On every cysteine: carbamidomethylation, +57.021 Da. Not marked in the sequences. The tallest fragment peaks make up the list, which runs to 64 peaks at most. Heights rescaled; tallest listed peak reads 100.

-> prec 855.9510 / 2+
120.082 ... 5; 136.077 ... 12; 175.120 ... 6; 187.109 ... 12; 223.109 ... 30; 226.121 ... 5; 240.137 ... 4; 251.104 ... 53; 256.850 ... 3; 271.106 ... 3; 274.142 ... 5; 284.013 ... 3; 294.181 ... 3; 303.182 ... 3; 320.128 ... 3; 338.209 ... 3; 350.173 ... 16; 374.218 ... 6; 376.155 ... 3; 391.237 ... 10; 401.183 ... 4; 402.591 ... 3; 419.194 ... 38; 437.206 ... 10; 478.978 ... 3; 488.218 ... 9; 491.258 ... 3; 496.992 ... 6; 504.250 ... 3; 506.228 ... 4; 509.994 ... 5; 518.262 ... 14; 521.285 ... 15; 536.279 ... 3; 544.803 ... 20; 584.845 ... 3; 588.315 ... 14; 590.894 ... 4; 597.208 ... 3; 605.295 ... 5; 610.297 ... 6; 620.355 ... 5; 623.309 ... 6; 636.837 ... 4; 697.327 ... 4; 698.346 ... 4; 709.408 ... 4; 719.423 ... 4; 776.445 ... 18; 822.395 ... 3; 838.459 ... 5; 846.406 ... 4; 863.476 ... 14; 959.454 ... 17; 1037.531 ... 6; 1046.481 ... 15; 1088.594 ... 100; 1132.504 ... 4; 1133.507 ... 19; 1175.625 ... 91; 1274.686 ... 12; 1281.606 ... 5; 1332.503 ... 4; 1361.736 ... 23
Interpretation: SYVSVSPQSGVVFAQR [confident]
Explained intensity: 74%
Bonds covered: 13 of 15
Source protein: Protocadherin gamma-B1 (PCDHGB1, Q9Y5G3)
Precursor neutral mass: 1709.887 Da
Stretches of unproven order: S1-Y2, P7-Q8
Marked peaks:
y1	175.12
y2	303.18
y3	374.22
y4	521.29
y5	620.36
y6	719.42
y7	776.45
y8	863.48
y10	1088.59
y10^2	544.80
y11	1175.63
y11^2	588.32
y12	1274.69
y13	1361.74
b2	251.10
b3	350.17
b4	437.21
b5	536.28
b6	623.31
b4-H2O	419.19
b5-H2O	518.26
b6-H2O	605.30
a2	223.11
internal VS	187.11
internal PQ	226.12
internal SVS	274.14
imm. F	120.08
imm. Y	136.08

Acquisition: Sampled organism(s): Homo sapiens. The technique used to fragment the peptides was HCD.